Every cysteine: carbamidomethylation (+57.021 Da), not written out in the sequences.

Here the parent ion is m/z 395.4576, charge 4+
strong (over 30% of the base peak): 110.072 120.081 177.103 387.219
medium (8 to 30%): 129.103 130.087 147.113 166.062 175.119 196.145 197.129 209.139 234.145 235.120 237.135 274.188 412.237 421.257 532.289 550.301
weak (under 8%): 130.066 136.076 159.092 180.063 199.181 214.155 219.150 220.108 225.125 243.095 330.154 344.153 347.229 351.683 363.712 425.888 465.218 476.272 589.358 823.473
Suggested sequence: GFVHWEPHLEISK, 99%
PTMs: none; Molecular formula: C75H107N19O19; Calculated monoisotopic mass: 1577.7991 Da; Matched intensity: 54%; Bonds covered: 8 of 12; Species: Caenorhabditis elegans; Order not fixed by the main ion series: G1-V3, H4-E6
Peak identities: imm F (120.081) | a2 (177.103) | imm H (110.072) | y1-H2O (129.103) | internal VH (237.135) | y1-NH3 (130.087) | y1 (147.113) | y7++ (412.237) | y2 (234.145) | internal PH (235.120) | internal VH-CO (209.139) | y6++ (363.712) | y10+++ (425.888) | imm W (159.092) | y5 (589.358) | y7 (823.473) | y3 (347.229) | y4 (476.272)

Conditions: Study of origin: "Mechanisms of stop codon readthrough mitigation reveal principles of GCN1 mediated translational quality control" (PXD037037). The study's record names Caenorhabditis elegans and Homo sapiens. The enzyme used for digestion was trypsin. Data were collected with HCD fragmentation on Q Exactive HF.